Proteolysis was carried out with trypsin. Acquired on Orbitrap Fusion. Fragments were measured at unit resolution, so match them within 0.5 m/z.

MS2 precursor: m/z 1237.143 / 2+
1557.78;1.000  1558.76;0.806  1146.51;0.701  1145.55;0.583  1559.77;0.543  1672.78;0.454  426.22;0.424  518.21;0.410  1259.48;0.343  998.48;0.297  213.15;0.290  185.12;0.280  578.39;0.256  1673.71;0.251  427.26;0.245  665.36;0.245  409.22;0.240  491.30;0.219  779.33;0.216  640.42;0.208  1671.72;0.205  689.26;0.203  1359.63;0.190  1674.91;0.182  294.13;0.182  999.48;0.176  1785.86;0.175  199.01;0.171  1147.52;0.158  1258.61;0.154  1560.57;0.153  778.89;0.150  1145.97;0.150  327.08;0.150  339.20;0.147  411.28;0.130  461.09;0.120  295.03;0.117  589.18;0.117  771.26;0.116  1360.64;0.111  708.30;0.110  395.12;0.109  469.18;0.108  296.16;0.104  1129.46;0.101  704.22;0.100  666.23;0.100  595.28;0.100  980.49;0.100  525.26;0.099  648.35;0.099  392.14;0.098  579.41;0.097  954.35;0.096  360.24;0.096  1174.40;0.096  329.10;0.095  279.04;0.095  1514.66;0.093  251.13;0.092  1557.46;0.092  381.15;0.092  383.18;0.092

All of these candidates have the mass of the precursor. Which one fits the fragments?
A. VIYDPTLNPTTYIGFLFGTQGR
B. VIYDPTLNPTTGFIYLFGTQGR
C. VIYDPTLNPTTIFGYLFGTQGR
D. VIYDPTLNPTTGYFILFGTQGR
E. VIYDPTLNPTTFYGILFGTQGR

The answer is C. Counting the matched b and y ions gives 13 for A, 13 for B, 15 for C, 13 for D and 13 for E.

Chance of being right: 99%
Interpreted peaks: a2 185.12; b2 213.15; y3 360.24; y4 461.09; b4 491.30; y5 518.21; y6-NH3 648.35; y6 665.36; y6 M+1 666.23; b6 689.26; y14^2+ 779.33; y9-H2O 980.49; y9 998.48; y9 M+1 999.48; y10 1145.55; y11 1258.61; y12 1359.63; y12 M+1 1360.64; y14 1557.78; y14 M+1 1558.76; y15 1671.72